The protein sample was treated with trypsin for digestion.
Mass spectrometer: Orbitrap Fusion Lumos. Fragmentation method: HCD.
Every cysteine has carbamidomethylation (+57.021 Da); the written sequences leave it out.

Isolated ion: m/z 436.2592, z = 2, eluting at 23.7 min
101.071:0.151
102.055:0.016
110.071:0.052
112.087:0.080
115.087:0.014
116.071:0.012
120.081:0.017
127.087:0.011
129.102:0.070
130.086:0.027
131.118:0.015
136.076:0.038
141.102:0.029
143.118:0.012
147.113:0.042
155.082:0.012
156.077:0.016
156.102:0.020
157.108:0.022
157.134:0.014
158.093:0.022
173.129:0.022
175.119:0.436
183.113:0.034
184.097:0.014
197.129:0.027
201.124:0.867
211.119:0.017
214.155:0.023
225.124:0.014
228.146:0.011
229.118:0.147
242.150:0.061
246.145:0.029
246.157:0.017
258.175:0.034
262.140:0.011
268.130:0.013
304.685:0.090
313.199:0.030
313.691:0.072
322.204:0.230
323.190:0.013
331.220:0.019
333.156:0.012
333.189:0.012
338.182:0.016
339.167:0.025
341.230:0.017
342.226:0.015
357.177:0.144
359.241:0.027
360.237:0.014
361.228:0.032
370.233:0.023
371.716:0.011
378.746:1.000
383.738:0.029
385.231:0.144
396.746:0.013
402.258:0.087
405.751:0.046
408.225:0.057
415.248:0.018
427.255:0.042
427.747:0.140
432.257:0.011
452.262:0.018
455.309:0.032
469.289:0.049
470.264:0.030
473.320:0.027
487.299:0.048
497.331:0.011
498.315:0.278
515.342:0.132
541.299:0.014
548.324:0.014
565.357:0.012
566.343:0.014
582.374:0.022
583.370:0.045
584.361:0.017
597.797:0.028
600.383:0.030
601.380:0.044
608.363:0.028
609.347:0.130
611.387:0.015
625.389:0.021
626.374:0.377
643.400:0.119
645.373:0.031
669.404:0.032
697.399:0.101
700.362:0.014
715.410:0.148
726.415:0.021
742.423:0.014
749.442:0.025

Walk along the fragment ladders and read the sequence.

From precursor m/z 436.2592 and charge 2+, the neutral mass comes to 870.504 Da.

Stepping through the y ions from the C-terminus, beginning from water plus a proton (19.018):
y1 175.119: +156.101 = R
y2 331.220: +156.101 = R
y3 402.258: +71.038 = A
y4 515.342: +113.084 = L/I
y5 643.400: +128.058 = Q
Delta mass, final y ion to intact peptide (MH+): 228.11 = a mass that would fit D + L/I, or E + V, or M + P

b series, read from the N-terminus, starting from a proton (1.007):
b2 229.118: +228.111 = a mass that would fit D + L/I, or E + V, or M + P
b3 357.177: +128.059 = Q
b4 470.264: +113.087 = L/I
b5 541.299: +71.035 = A
b6 697.399: +156.100 = R
Spacing between the final b ion and MH+ minus water: 156.10 = R

From these steps alone: <228.111>QLARR. L stands for leucine or isoleucine, which have the same mass.

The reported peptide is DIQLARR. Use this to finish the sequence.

228.111 = DI (calculated 228.111)
The peptide's calculated mass is 870.504 Da.

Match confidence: 0.99
What each peak is: 101.071 is imm(Q) | 112.087 is imm(R-NH3) | 157.108 is y(1)-H2O | 158.093 is y(1)-NH3 | 175.119 is y(1) | 201.124 is a(2) | 214.155 is int IQ-CO | 228.146 is int AR | 229.118 is b(2) | 242.150 is int IQ | 258.175 is y(4)++ | 313.691 is y(5)-NH3++ | 322.204 is y(5)++ | 331.220 is y(2) | 339.167 is b(3)-H2O | 341.230 is int LAR | 357.177 is b(3) | 370.233 is y(6)-NH3++ | 378.746 is y(6)++ | 385.231 is y(3)-NH3 | 402.258 is y(3) | 427.255 is precursor-H2O++ | 427.747 is precursor-NH3++ | 469.289 is int QLAR | 470.264 is b(4) | 497.331 is y(4)-H2O | 498.315 is y(4)-NH3 | 515.342 is y(4) | 541.299 is b(5) | 626.374 is y(5)-NH3 | 643.400 is y(5) | 669.404 is a(6) | 697.399 is b(6)